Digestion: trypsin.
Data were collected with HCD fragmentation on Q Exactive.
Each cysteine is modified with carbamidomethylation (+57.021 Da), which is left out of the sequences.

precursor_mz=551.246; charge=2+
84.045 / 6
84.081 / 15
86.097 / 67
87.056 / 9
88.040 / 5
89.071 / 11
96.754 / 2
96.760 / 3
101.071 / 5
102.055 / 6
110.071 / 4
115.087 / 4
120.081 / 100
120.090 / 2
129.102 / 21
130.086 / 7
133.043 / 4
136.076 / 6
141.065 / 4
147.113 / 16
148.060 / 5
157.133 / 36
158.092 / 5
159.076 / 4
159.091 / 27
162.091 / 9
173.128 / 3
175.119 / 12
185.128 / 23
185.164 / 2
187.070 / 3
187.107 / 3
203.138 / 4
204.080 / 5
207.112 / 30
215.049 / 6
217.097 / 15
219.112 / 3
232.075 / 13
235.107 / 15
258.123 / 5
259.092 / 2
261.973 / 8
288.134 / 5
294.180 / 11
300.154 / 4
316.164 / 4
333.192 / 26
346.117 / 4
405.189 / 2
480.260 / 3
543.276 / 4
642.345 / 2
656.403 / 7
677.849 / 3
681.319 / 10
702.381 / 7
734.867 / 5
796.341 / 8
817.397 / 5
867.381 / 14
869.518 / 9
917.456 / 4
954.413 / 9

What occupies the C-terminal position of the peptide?
K (lysine).

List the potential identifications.
FSADSFNGEK
Estimated confidence: 0.99

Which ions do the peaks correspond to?
ion	m/z
immonium E-H2O	84.045
immonium K-NH3	84.081
immonium N	87.056
immonium D	88.040
immonium E	102.055
immonium F	120.081
y1-H2O	129.102
y1-NH3	130.086
y1	147.113
a2	207.112
b2-H2O	217.097
b2	235.107
b3-H2O	288.134
y6	681.319
y7	796.341
y8	867.381
y9	954.413

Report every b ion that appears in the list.
b2.

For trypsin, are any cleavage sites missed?
There are none.